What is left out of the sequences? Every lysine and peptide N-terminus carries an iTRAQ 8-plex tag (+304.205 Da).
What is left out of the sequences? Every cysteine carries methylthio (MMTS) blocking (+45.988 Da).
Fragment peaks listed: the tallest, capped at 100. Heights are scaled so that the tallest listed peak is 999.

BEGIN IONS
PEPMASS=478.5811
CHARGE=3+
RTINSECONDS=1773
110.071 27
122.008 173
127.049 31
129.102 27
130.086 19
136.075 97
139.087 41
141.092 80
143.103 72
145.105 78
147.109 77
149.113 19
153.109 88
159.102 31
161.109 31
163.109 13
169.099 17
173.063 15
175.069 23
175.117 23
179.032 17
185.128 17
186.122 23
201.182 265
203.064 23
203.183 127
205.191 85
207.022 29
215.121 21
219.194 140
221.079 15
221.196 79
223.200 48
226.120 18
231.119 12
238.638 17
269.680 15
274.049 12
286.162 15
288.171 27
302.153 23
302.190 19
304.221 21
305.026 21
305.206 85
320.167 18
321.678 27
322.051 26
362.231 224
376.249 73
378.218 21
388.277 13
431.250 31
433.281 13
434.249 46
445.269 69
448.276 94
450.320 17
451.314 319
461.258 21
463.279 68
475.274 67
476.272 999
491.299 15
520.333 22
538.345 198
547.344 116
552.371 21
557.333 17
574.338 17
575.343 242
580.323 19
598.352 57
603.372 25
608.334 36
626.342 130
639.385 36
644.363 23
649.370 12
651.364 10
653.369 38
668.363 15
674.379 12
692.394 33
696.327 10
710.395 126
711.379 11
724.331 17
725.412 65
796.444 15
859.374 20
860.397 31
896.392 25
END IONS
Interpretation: GNVCGDSK (99%)
PTMs: only the fixed ones | Molecular formula: C44[13C]14H100N16[15N]2O19S2 | Mass error: -3.4 ppm | Bond coverage: 7 of 7 | Protein: Elongation factor 1-alpha 2 (EEF1A2, Q05639) | Taxon: Homo sapiens | Neutral mass: 1432.721 Da | Stretches of unproven order: none
Identified fragments: DS-28 internal (175.069), DS internal (203.064), CG internal (207.022), y2^2+ (269.680), CGD internal (322.051), b1 (362.231), a2 (448.276), y1 (451.314), b2 (476.272), y2-18 (520.333), y2 (538.345), a3 (547.344), b3-18 (557.333), b3 (575.343), y3 (653.369), y4-18 (692.394), y4 (710.395), b4 (724.331), y5 (859.374), b6 (896.392)

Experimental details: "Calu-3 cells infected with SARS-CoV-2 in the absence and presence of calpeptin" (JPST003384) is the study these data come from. The sample originates from Homo sapiens. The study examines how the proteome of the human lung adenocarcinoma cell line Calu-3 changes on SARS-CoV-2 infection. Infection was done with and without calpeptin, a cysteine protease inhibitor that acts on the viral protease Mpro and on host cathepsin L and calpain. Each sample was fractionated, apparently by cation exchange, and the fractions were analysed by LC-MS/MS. Experimental condition: strain: Calu-3; material: cells. Protease used: trypsin. Recorded on TripleTOF 5600.